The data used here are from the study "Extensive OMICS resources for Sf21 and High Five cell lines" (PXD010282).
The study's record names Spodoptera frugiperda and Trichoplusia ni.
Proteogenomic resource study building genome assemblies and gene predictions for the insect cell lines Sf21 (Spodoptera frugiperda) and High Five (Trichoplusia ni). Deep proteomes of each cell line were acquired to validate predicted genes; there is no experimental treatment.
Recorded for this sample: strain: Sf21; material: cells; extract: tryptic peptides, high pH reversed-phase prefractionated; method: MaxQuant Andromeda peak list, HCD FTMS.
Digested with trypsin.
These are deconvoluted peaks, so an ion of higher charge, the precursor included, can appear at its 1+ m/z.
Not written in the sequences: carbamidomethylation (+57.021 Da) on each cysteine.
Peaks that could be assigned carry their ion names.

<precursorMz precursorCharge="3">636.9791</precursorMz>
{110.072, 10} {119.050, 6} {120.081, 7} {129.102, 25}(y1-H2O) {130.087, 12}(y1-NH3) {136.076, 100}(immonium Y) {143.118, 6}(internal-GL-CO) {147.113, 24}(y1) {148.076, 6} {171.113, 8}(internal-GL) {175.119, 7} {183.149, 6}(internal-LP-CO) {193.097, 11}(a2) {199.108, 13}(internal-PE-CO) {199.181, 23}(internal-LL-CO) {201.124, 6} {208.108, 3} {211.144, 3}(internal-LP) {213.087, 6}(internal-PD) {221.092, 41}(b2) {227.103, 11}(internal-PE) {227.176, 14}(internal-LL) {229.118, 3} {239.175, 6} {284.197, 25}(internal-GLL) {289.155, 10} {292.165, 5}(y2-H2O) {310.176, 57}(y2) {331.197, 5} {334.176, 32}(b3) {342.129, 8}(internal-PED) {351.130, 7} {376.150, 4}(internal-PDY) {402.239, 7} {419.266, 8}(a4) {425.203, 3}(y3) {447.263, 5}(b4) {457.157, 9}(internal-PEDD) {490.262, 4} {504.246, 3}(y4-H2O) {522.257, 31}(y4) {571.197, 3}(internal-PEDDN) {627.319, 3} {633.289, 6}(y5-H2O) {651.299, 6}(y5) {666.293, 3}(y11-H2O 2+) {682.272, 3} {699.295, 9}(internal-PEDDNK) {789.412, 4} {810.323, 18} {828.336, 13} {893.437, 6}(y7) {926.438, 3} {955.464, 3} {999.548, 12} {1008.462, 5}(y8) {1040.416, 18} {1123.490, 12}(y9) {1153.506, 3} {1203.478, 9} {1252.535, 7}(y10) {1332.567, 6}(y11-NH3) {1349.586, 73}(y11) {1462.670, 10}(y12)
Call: YGLLLPEDDNKEPDYK (confidence 99%)
PTMs: none; Precursor mass error: +0.1 ppm; Share of listed intensity explained: 78%; Backbone bonds with an ion: 13 of 15; Precursor neutral mass: 1907.915 Da